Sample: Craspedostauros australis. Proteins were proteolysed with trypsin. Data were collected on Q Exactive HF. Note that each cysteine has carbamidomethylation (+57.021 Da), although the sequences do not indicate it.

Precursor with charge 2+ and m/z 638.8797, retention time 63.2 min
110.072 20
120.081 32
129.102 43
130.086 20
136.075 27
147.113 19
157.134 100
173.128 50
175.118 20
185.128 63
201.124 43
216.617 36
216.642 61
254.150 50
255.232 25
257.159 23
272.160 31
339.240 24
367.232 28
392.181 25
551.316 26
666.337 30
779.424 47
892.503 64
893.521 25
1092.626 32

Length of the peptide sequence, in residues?
Residues: 11.

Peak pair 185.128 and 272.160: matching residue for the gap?
They sit 87.032 apart, and that matches serine (S) (residue mass 87.032).

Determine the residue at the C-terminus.
Residue: lysine (K).

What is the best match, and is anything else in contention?
ALSILLDYLQK (99%)

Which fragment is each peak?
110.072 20 ?
120.081 32 ?
129.102 43 y1-H2O
130.086 20 y1-NH3
136.075 27 imm Y
147.113 19 y1
157.134 100 a2
173.128 50 LS-CO internal
175.118 20 ?
185.128 63 b2
201.124 43 LS internal
216.617 36 ?
216.642 61 ?
254.150 50 b3-H2O
255.232 25 ?
257.159 23 y2-H2O
272.160 31 b3
339.240 24 ?
367.232 28 b4-H2O
392.181 25 LDY internal
551.316 26 y4
666.337 30 y5
779.424 47 y6
892.503 64 y7
893.521 25 ?
1092.626 32 y9